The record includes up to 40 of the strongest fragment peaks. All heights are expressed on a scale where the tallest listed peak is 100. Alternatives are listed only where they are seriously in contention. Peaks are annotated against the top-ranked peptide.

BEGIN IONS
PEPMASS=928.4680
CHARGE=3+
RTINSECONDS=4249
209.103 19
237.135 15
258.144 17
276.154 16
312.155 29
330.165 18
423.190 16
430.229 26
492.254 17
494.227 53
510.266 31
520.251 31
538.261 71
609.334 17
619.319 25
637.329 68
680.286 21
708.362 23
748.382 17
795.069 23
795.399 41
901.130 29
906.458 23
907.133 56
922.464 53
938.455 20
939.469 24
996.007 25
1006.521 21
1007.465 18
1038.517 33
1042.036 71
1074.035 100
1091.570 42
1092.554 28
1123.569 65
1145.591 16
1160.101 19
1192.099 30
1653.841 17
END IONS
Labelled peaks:
AH internal	209.10
HV internal	237.14
y2-H2O	258.14
y2	276.15
b3-H2O	312.16
b3	330.17
y3	423.19
y4-CH4SO	430.23
y4	494.23
a5	510.27
b5-H2O	520.25
b5	538.26
a6	609.33
b6-H2O	619.32
b6	637.33
y6	680.29
b7	708.36
b8	795.40
y8	906.46
parent-CH4SO+++	907.13
parent-H2O+++	922.46
y17++	938.46
b18++	939.47
b19++	996.01
y19-CH4SO++	1006.52
y19++	1038.52
y20-CH4SO++	1042.04
y20++	1074.04
y21-CH4SO++	1091.57
y21++	1123.57
b22++	1145.59
y22-CH4SO++	1160.10
y22++	1192.10
Candidate: ESIAHVASIAANEREIGELIADAM(ox)EK
Posterior probability: 0.99
PTMs: oxidation on M24; Formula: C117H195N33O43S; Calculated mass: 2782.3807 Da; Share of listed intensity explained: 88%; Bond coverage: 13 of 25; Order not shown by the fragments: E1-I3, A10-E18, A21-D22, E25-K26

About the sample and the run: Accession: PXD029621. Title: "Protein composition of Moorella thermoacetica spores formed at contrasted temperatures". The sample originates from Moorella thermoacetica ATCC 39073. Spores lysed by bead beating, proteins given a short SDS-PAGE migration and in-gel trypsin digestion; nanoLC C18 75-min gradient on a Q Exactive Plus, data-dependent HCD, label-free spectral counting. Recorded for this sample: strain: ATCC 39073; material: spores; treatment: sporulation at 55 °C; medium: meat liver agar; extract: total spore protein extract. Cleaved with trypsin. Data were collected with HCD fragmentation on Exactive Plus.